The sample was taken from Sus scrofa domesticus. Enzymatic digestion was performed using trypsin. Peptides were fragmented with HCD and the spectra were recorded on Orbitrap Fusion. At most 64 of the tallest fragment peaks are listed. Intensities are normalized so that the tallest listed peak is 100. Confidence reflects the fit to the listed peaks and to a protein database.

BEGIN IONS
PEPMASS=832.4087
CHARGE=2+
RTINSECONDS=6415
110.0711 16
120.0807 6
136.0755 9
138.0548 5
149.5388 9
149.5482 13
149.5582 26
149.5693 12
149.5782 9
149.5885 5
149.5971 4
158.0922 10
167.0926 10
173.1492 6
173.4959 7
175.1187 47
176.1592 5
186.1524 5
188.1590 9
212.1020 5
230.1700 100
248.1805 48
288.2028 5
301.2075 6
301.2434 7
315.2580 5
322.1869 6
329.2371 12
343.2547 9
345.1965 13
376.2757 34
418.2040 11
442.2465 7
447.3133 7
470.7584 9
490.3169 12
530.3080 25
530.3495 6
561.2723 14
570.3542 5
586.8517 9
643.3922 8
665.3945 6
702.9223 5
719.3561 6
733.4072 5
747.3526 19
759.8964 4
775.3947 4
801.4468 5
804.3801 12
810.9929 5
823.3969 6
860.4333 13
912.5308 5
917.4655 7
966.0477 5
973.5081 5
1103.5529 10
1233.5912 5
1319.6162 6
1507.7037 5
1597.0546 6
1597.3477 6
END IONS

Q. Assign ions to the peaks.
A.
mz,ion
158.0922,y1-NH3+
175.1187,y1+
230.1700,tag ion
345.1965,b1+
418.2040,y4+
561.2723,b3+
719.3561,a4+
747.3526,b4+
804.3801,y8+
823.3969,parent-H2O++
860.4333,b5+
917.4655,y9+
973.5081,b6+
1103.5529,y10+
1319.6162,y12+

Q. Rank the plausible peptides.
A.
* [+229.1629]-DSEWILSGEAGDR	99%

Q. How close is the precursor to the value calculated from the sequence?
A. Expected m/z 832.4099; deviation -1.4 ppm.